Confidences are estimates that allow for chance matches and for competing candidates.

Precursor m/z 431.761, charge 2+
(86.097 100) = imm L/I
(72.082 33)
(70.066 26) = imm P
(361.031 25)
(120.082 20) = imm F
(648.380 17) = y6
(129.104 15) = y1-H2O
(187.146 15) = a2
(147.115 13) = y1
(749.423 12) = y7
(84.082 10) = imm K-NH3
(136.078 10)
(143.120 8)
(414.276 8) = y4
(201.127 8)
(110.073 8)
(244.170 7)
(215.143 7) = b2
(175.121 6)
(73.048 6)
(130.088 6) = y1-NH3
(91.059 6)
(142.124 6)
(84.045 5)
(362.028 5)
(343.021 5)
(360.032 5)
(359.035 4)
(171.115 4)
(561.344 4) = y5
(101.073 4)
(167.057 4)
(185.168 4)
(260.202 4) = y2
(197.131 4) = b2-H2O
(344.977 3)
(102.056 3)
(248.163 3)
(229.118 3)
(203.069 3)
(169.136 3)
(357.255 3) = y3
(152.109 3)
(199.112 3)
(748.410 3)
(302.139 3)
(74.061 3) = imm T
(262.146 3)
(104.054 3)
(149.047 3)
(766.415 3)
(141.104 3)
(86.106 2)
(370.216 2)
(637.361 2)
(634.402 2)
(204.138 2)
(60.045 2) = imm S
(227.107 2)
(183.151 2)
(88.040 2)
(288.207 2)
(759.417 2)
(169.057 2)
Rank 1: LTSFGPLK (99%)
Modified residues: none
Formula: C41H67N9O11
Explained intensity: 54%
Bonds covered: 7 of 7
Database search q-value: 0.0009
Species: Homo sapiens
Measured neutral mass: 861.507 Da
Termini: one end was not made by the enzyme

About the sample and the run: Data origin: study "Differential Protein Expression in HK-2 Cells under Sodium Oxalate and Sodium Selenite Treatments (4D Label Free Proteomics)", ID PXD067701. The material is from Homo sapiens. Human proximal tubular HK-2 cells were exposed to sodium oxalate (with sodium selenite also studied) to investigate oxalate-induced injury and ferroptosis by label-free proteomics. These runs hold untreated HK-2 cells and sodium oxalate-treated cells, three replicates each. Sample conditions: strain: HK-2; material: cells. The digest was prepared with trypsin. Instrument: Q Exactive, HCD.